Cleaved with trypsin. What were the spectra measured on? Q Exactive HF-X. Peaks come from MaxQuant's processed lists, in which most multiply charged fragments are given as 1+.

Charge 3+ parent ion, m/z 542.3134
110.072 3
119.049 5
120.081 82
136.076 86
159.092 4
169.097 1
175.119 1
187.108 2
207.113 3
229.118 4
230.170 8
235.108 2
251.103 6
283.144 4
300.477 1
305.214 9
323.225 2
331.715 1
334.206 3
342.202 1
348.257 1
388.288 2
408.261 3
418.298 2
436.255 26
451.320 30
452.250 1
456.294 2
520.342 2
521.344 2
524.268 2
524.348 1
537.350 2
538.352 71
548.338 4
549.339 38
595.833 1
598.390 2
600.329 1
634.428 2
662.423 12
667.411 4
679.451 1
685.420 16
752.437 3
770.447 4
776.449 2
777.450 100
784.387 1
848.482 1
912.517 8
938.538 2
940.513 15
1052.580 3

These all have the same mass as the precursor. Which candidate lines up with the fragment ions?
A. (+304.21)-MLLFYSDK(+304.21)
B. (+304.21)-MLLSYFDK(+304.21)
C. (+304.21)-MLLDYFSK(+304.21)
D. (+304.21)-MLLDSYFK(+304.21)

C, i.e. (+304.21)-MLLDYFSK(+304.21). b and y ions with a match: 4 for A, 5 for B, 9 for C and 7 for D.

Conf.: secure, 99%
Peak annotations:
y1	451.320
y2	538.352
y3	685.420
y4	848.482
b1	436.255
b2	549.339
b3	662.423
b4	777.450
b5	940.513
y2-H2O	520.342
y3-H2O	667.411
y3-H2O 2+	334.206
a1	408.261
a2	521.344
a3	634.428
a5	912.517
int FS-CO	207.113
int LD	229.118
int FS	235.108
int LLD	342.202
immonium F	120.081
immonium Y	136.076
tag ion	305.214